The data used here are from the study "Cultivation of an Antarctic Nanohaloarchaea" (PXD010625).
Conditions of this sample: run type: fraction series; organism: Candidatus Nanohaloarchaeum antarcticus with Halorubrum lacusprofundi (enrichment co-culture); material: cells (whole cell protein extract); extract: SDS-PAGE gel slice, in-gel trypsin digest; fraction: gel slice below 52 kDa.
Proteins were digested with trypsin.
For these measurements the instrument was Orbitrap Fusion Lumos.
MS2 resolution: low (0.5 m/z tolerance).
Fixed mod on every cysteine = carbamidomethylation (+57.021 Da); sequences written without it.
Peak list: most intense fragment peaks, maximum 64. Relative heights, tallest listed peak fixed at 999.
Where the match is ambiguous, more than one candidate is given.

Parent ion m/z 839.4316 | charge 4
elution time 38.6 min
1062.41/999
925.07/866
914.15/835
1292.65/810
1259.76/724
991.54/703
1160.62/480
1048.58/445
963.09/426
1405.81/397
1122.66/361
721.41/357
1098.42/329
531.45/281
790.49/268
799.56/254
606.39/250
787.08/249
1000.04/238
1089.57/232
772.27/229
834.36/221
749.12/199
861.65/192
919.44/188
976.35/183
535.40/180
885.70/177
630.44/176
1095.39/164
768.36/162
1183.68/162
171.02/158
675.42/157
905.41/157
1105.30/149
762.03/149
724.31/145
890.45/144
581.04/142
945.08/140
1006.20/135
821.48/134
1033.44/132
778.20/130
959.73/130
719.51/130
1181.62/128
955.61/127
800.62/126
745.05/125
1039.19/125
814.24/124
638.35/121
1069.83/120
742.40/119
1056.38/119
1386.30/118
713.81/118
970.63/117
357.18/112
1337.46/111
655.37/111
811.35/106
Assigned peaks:
m/z 535.40: y(5)
m/z 606.39: y(6)
m/z 721.41: y(7)
m/z 834.36: y(8)
m/z 1122.66: y(10)
m/z 1292.65: y(12)
m/z 1405.81: y(13)
m/z 885.70: y(17)++
m/z 914.15: y(18)++
m/z 991.54: y(20)++
m/z 1048.58: y(21)++
m/z 1098.42: y(22)++
m/z 1386.30: y(28)++
m/z 1062.41: y(32)+++
m/z 1095.39: y(33)+++
m/z 357.18: b(4)
m/z 531.45: b(11)++
m/z 1160.62: b(12)
m/z 581.04: b(12)++
m/z 1259.76: b(13)
m/z 630.44: b(13)++
m/z 1181.62: b(25)++
Leading candidate: AVADLNPGDHAVVIGVGGLGHIGLQCLDAMSAAR
Assignment confidence: 99%
Modified residues: only the fixed ones
Elemental formula: C143H236N44O45S2
Calculated monoisotopic mass: 3353.6973 Da
Neutral mass: 3353.697 Da
Order not shown by the fragments: A3-D4, L5-N6, P7-A11, G15-V16, G18-H21, G23-L24, M30-R34